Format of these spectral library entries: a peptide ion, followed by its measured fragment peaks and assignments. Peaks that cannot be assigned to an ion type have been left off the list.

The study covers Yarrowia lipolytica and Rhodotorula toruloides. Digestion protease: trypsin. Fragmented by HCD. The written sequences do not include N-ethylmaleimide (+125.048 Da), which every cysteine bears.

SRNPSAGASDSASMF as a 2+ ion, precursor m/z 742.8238
1319.582/149 (b14)
1188.535/999 (b13)
1170.523/712 (b13-H2O)
1101.501/644 (b12)
1073.502/214 (a12)
1030.461/232 (b11)
943.428/324 (b10)
828.397/123 (b9)
670.327/110 (b7)
660.285/79 (b14²⁺)
651.290/89 (b14-H2O²⁺)
613.306/312 (b6)
594.770/328 (b13²⁺)
585.764/493 (b13-H2O²⁺)
551.252/104 (b12²⁺)
515.735/222 (b11²⁺)
506.729/237 (b11-H2O²⁺)
472.217/135 (b10²⁺)
358.185/169 (b3)
297.127/358 (y2)
219.079/267 (internal SM)
191.084/221 (internal SM-CO)
166.086/184 (y1)
159.076/55 (internal SA)
120.080/119 (imm F)
Estimated confidence: 99%